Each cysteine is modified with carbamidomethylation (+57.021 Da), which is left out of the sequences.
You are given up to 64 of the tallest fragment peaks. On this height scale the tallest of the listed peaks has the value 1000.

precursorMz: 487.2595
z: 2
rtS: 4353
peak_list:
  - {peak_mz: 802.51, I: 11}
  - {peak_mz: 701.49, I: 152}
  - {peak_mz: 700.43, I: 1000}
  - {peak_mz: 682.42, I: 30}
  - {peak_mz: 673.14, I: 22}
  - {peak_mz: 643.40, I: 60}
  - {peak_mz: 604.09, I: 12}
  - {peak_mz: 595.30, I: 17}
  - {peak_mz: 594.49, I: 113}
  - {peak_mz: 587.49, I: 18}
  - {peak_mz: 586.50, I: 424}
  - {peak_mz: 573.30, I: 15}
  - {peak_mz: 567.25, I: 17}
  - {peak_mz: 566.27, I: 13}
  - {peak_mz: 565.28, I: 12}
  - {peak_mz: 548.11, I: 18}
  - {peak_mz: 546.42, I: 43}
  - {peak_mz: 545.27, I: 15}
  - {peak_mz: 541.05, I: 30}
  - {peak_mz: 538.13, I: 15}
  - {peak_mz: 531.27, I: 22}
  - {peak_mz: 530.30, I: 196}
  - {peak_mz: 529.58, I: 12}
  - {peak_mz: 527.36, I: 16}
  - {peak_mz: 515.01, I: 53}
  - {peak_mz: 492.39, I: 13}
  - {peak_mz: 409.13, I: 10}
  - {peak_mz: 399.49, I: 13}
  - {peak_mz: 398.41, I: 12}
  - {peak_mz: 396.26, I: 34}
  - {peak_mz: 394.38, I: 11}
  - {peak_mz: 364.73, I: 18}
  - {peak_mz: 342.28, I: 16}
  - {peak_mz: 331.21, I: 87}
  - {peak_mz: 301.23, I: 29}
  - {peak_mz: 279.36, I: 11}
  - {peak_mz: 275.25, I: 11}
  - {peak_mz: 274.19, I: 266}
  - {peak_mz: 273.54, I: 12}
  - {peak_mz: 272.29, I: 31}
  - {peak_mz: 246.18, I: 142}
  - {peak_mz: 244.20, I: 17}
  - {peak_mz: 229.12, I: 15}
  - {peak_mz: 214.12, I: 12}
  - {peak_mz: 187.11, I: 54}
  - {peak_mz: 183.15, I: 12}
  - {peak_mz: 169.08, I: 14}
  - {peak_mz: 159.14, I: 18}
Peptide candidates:
1. SWGLTGAGPK, high, 99%
Mods: none | Elemental formula: C44H68N12O13 | Monoisotopic mass: 972.5029 Da | Precursor error: +1.6 ppm | Matched intensity: 62% | Bonds covered: 4 of 9 | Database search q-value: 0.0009 | Protein: Component of the Tol biopolymer transport system (Bd2053, Q6MLF8) | Residues: 434-443 | Measured neutral mass: 972.504 Da | Stretches of unproven order: S1-W2, T5-A7, G8-K10
Ion assignments: 700.43 = y8; 274.19 = b2; 530.30 = y6; 701.49 = y8 isotope; 246.18 = a2; 331.21 = b3; 643.40 = y7; 682.42 = y8-H2O; 301.23 = y3; 531.27 = y6 isotope

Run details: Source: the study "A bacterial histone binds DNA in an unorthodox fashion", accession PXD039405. The sample: organism: Bdellovibrio bacteriovorus; material: cells; extract: sucrose gradient top fraction (soluble cytosolic proteins); method: LTQ Orbitrap Velos, CID, 120 min stepped gradient. Cleaved with trypsin. Which fragmentation method? CID. MS2 resolution: low (0.5 m/z tolerance).